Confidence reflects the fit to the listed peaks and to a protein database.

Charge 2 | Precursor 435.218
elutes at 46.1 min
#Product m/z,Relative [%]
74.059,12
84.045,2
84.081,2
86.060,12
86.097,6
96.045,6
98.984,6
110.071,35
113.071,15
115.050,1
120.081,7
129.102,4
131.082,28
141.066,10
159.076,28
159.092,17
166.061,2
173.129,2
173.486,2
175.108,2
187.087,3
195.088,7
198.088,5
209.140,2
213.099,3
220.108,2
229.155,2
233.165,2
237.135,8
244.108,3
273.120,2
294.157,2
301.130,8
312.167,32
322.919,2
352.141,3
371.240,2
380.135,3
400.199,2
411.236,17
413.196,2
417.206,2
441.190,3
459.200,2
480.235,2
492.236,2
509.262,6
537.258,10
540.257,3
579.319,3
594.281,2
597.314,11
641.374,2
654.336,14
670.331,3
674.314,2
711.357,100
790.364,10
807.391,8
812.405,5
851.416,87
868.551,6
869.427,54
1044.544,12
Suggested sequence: GTGGWVHGV (prob. 0.99)
Formula: C39H56N12O11
Matched intensity: 63%
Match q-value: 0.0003
Protein's organism: Homo sapiens
Neutral mass: 868.421 Da
Stretches of unproven order: G8-V9
Fragment ions:
- 175.108: y2
- 312.167: y3
- 411.236: y4
- 597.314: y5
- 654.336: y6
- 711.357: y7
- 812.405: y8
- 159.076: b2
- 273.120: b4
- 459.200: b5
- 294.157: y3-H2O
- 141.066: b2-H2O
- 198.088: b3-H2O
- 441.190: b5-H2O
- 540.257: b6-H2O
- 131.082: a2
- 869.427: parent
- 115.050: int. GG
- 195.088: int. HG
- 209.140: int. VH-CO
- 237.135: int. VH
- 244.108: int. GW
- 301.130: int. GGW
- 400.199: int. GGWV
- 480.235: int. GWVH
- 74.059: imm(T)
- 110.071: imm(H)
- 159.092: imm(W)

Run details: This sample is of Homo sapiens origin. Conditions of this sample: run type: fraction series; strain: SK-N-MC expressing HLA-A*02:01; material: cells; health: Ewing sarcoma; treatment: untreated; extract: HLA class I peptides (bb7.2 immunoprecipitation); fraction: 7. Enzyme field: none; sample not digested. Acquisition was done on Orbitrap Fusion.